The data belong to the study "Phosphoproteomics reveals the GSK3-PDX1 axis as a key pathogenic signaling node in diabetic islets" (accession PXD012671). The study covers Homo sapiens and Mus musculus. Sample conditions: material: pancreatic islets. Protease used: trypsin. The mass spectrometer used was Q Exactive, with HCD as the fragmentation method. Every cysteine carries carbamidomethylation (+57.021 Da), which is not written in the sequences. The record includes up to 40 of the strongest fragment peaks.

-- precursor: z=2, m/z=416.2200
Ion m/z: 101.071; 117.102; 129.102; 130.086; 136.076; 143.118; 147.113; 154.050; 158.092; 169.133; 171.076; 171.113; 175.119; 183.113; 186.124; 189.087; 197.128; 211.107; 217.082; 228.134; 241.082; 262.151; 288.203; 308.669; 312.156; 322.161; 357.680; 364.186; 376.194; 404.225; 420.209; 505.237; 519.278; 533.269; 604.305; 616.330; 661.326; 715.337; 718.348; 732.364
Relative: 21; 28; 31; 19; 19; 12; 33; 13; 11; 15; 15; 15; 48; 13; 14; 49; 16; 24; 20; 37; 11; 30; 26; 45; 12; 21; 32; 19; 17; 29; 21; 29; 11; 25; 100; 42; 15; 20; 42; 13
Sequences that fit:
* LGQESAAR (confidence 98%)
Modified residues: none
Monoisotopic mass: 830.4246 Da
Precursor mass error: +1.0 ppm
Taxon: Homo sapiens
Stretches of unproven order: S5-A7
Fragment annotation: 101.071 = imm(Q), 143.118 = a2+, 158.092 = y1-NH3+, 171.113 = b2+, 175.119 = y1+, 322.161 = y6-H2O++, 404.225 = y4+, 533.269 = y5+, 661.326 = y6+, 718.348 = y7+